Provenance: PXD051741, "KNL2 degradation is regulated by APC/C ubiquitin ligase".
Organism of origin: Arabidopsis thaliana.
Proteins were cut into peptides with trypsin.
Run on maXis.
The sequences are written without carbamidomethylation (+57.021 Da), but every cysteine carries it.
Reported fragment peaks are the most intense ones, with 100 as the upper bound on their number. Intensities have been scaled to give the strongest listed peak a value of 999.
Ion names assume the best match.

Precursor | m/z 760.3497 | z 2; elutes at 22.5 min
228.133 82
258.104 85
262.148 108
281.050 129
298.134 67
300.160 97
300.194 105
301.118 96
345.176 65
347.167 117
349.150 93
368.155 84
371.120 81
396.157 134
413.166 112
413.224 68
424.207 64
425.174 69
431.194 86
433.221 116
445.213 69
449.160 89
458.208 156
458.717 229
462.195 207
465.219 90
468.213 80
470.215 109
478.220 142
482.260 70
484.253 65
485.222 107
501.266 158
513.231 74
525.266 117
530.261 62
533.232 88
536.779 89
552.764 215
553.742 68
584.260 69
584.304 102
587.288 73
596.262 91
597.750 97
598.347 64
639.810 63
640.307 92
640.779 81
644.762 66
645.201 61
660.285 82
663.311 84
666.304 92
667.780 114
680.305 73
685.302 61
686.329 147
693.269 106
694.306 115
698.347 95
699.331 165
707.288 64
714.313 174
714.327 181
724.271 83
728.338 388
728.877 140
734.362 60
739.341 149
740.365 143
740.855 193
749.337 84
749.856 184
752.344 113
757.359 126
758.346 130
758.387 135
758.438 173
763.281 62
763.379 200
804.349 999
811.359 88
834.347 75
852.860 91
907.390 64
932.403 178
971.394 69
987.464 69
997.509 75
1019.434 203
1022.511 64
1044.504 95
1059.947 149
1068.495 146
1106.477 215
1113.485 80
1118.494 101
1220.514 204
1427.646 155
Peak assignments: 347.167 y3 +GDR; 462.195 y4 +D; 533.232 y5 +A; 707.288 y7 +SS; 804.349 y8 +P; 932.403 y9 +Q; 1019.434 y10 +S; 1106.477 y11 +S; 553.742 y11^2; 1220.514 y12 +N; 300.194 b3 +SVL; 501.266 b5 +NS; 987.464 b10; 698.347 b7-H2O; 699.331 b7-NH3
Candidates, best first:
1. SVLNSSQPSSADGDR	99%
Chemical formula: C59H98N20O27
Bond coverage: 9 of 14
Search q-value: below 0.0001
Measured neutral mass: 1518.685 Da
Stretches of unproven order: S1-L3, G13-R15